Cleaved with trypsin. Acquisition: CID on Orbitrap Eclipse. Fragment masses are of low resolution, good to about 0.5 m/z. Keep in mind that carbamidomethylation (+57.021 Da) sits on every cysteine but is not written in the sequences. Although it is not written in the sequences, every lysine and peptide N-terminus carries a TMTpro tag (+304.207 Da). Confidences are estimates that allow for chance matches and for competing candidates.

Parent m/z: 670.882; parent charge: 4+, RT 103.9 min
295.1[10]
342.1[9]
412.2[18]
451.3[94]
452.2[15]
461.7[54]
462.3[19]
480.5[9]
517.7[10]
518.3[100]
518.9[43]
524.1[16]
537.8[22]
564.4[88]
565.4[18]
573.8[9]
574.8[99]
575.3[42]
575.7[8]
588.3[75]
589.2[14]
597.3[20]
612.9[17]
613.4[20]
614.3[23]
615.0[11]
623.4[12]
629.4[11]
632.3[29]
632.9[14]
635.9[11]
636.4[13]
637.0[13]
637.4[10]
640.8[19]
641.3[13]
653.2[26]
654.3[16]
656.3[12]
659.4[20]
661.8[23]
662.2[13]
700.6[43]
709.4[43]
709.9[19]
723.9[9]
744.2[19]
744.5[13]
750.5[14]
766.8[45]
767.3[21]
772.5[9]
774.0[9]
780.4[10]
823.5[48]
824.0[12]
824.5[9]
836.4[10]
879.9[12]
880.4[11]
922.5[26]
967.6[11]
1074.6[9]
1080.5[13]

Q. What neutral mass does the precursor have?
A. 2679.499 Da = 4 × (m/z − 1.00728).

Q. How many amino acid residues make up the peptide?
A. Length: 21 residues.

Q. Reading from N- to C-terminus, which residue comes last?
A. Lysine [K].

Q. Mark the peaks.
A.
| m/z | ion |
|---|---|
| 451.3 | y1 |
| 452.2 | y1 M+1 |
| 518.3 | y7++ or b8++ |
| 564.4 | y2 |
| 565.4 | y2 M+1 |
| 574.8 | y8++ or b9++ |
| 623.4 | b10-H2O++ or y9++ |
| 632.3 | b10++ |
| 709.4 | y11++ or b12-H2O++ |
| 750.5 | y4 |
| 766.8 | b13++ or y12++ |
| 879.9 | y14++ |
| 922.5 | b7 |

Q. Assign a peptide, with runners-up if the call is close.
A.
1. GFAGDAVLLDGDPLADVSVLK, 99%